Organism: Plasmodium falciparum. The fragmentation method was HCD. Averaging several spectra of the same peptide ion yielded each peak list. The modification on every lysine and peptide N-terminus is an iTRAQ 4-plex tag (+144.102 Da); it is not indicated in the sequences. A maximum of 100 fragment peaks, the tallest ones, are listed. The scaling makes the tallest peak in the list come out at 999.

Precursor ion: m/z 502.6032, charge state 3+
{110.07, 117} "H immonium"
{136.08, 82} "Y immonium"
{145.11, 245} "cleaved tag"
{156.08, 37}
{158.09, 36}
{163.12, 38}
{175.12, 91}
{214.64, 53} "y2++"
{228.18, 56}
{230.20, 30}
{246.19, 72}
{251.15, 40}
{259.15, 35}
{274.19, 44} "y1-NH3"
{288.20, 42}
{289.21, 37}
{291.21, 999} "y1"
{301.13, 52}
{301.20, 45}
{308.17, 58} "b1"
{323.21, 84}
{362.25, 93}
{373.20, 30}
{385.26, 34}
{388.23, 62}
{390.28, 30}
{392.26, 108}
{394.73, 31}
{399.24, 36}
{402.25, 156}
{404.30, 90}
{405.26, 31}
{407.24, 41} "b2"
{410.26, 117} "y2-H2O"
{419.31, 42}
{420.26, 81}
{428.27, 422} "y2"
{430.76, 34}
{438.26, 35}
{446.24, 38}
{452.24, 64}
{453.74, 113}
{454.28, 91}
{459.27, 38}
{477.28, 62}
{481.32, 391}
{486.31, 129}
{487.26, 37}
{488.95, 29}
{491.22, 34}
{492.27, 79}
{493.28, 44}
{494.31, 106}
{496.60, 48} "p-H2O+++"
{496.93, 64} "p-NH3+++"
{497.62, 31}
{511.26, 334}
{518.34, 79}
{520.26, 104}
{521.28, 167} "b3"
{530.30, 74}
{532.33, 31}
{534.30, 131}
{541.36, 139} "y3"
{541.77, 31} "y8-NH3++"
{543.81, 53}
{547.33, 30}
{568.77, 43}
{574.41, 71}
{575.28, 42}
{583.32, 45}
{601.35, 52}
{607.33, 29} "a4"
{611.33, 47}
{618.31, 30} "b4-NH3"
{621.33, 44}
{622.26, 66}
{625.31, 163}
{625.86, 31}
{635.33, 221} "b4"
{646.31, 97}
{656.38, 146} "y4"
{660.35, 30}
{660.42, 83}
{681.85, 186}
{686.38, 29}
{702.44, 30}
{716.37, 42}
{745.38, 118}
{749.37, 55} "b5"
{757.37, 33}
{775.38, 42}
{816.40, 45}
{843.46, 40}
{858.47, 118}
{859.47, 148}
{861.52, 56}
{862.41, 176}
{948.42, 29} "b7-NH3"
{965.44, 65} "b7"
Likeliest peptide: YVNNNTDIHK 99%
Modifications: only the fixed ones
Calculated mass: 1504.7878 Da
Cleavages seen: 9 of 9